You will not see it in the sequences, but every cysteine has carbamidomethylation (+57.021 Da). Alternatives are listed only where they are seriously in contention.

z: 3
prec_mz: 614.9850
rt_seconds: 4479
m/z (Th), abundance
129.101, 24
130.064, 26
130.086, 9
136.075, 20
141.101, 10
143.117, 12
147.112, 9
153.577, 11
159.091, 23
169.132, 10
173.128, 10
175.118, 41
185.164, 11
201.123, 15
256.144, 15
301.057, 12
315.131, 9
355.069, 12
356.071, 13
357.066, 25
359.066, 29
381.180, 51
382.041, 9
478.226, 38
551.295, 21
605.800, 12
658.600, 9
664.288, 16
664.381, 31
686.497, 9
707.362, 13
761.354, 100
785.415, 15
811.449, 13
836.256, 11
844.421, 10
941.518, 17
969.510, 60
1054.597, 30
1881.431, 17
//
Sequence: RPAPELFTGIPWSTDR (90%)
PTMs: none
Intensity explained: 48%
Bonds covered: 7 of 15
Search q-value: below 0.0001
Species: Nitrospira moscoviensis
Measured neutral mass: 1841.933 Da
Residues the ladder does not order: R1-E5, T8-G9, P11-W12, S13-D15
Assignments: immonium W 159.091 | y1 175.118 | y6^2+ 381.180 | y4 478.226 | b5 551.295 | b6 664.381 | y6 761.354 | b7 811.449 | a9 941.518 | b9 969.510

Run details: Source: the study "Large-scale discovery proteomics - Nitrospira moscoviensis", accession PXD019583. The material is from Nitrospira moscoviensis. Sample details: run type: fraction series; strain: M-1; genome: NZ_CP011801.1; material: cells; medium: NOB mineral salts medium with nitrite; setting: membrane bioreactor, steady state; extract: soluble protein fraction, high pH reversed-phase fractionated; fraction: high pH fraction 8. enzyme=trypsin. Analysis was carried out on Q Exactive.